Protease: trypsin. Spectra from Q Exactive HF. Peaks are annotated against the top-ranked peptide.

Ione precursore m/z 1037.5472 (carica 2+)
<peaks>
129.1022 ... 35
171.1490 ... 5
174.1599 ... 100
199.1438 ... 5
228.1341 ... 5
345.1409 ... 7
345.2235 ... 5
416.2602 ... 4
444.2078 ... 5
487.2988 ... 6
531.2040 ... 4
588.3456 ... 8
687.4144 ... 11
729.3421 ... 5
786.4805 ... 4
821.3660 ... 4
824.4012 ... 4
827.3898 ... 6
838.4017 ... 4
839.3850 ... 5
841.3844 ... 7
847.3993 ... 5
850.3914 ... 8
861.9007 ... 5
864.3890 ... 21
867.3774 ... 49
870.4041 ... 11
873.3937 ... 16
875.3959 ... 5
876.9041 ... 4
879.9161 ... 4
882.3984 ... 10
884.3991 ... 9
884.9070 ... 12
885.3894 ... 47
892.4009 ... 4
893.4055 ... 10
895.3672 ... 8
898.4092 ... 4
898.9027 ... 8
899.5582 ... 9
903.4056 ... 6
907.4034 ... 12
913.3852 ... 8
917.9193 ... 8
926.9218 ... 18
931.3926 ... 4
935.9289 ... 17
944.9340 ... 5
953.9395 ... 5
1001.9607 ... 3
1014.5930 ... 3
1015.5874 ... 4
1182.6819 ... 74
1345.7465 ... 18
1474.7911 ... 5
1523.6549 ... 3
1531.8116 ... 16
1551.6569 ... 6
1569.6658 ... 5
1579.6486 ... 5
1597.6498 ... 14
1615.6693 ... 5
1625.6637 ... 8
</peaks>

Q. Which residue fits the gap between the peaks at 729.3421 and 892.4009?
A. Difference 163.0588, in line with tyrosine (Y) (residue mass 163.0633).

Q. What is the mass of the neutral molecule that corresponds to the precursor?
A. It is 2073.080 Da, since (m/z − 1.00728) × 2 gives that value.

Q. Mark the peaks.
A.
1182.6819 → y12
1345.7465 → y13
1531.8116 → y15
687.4144 → y7
899.5582 → y9
588.3456 → y6
345.1409 → internal TDQ
487.2988 → y5
199.1438 → b2
729.3421 → b7
345.2235 → y3
444.2078 → internal VTDQ
171.1490 → a2
1474.7911 → y14
892.4009 → b8
416.2602 → y4
1015.5874 → y10 isotope
786.4805 → y8
1014.5930 → y10

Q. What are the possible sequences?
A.
- VVTDQGEYPADLVVTAAGIR [0.99]

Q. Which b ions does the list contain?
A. b2, b7 and b8.

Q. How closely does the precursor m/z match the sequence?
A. Error +2.7 ppm vs. calculated m/z 1037.5444.

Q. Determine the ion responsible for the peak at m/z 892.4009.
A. That's b8 at m/z 892.4009, in other words the first 8 residues (VVTDQGEY), charge 1+.